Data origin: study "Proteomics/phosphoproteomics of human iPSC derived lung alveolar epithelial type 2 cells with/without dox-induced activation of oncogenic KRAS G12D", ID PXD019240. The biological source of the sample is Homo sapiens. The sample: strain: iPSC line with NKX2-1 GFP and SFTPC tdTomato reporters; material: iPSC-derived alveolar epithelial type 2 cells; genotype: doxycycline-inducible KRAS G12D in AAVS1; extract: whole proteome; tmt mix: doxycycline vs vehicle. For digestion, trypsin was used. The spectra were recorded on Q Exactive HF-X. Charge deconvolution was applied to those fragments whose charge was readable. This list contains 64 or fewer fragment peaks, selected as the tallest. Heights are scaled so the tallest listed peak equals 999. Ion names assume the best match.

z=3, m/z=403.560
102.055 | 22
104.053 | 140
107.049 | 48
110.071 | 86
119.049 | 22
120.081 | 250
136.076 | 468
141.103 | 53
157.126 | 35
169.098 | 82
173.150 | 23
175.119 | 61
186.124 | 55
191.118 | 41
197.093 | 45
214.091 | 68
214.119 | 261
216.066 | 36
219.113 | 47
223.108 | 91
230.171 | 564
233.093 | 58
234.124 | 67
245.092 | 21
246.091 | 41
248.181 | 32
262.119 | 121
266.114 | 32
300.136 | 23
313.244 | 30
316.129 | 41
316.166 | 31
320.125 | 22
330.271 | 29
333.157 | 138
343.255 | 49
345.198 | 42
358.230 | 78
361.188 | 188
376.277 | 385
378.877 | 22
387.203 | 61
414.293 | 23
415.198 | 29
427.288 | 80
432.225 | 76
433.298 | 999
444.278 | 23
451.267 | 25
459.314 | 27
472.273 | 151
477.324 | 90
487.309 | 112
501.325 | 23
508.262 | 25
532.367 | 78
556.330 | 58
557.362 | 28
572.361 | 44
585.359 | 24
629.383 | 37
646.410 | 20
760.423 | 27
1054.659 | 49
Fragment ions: 376.277 is y1 | 433.298 is y2 | 532.367 is y3 | 646.410 is y4 | 214.119 is b2 | 361.188 is b3 | 432.225 is b4 | 629.383 is y4-NH3 | 760.423 is y5-NH3 | 197.093 is b2-NH3 | 415.198 is b4-NH3 | 186.124 is a2 | 191.118 is internal FA-CO | 219.113 is internal FA | 234.124 is internal NF-CO | 246.091 is internal MN | 262.119 is internal NF | 333.157 is internal NFA | 104.053 is immonium M | 120.081 is immonium F | 230.171 is whole tag
Best match: VNFAMNVGK[+229.1629]
Conf.: 0.99
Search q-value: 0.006 | Protein: Pyruvate kinase PKM (PKM, P14618) | Residues: 490-498 | Species: Homo sapiens | Neutral mass: 1207.658 Da